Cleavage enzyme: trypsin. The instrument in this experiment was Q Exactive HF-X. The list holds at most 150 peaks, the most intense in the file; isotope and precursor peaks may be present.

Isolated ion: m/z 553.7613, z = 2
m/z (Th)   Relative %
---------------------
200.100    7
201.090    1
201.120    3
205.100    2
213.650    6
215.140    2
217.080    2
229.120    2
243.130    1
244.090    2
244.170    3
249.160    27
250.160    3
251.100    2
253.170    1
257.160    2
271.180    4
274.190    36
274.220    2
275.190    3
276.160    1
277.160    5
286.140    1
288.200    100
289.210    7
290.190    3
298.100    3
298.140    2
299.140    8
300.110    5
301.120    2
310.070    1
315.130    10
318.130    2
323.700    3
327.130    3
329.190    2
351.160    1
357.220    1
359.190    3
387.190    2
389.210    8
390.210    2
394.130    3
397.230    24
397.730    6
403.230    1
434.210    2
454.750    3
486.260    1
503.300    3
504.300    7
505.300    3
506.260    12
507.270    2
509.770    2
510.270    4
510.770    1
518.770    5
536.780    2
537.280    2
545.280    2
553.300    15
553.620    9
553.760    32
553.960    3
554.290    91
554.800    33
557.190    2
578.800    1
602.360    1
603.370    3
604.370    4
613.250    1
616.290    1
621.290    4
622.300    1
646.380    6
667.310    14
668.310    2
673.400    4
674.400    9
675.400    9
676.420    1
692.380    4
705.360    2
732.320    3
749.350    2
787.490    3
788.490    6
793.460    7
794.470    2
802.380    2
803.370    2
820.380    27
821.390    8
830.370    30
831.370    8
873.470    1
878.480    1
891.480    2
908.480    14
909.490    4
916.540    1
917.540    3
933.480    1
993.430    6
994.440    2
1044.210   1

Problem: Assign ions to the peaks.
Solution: y2 = 274.190 | y3 = 389.210 | y5 = 667.310 | y6 = 830.370 | y7 = 993.430 | b2 = 277.160 | y2-NH3 = 257.160 | a2 = 249.160 | precursor 2+ = 553.760 | int YYDD = 557.190 | y3 isotope = 390.210 | y5 isotope = 668.310 | y6 isotope = 831.370 | y7 isotope = 994.440

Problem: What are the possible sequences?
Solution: {"LYYYDDVR": "98%"}

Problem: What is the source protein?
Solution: Long-chain-fatty-acid--CoA ligase 1 (Acsl1, P18163), residues 84 to 91.